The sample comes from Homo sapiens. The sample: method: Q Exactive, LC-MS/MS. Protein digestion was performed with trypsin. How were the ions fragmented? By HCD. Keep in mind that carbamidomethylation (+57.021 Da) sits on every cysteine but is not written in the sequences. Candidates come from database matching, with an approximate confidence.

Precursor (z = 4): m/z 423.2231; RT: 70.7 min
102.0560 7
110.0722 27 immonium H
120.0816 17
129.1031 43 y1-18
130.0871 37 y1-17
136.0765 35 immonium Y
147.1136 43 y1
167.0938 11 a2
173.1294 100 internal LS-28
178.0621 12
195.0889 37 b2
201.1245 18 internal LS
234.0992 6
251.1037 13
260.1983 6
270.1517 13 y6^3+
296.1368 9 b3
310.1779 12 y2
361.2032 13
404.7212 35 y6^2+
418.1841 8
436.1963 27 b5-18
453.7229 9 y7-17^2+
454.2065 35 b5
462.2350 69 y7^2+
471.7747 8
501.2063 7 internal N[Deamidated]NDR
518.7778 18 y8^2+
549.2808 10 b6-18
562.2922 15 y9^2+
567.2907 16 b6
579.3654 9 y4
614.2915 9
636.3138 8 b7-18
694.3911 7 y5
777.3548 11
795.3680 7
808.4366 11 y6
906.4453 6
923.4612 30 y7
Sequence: GHTTGLSLN[Deamidated]NDRLYK, 0.99
Modifications: deamidation on N9
Precursor error: +8.9 ppm
Organism: Homo sapiens
Observed mass: 1688.863 Da
Residues whose order the peaks leave open: G1-H2, T4-G5, R12-L13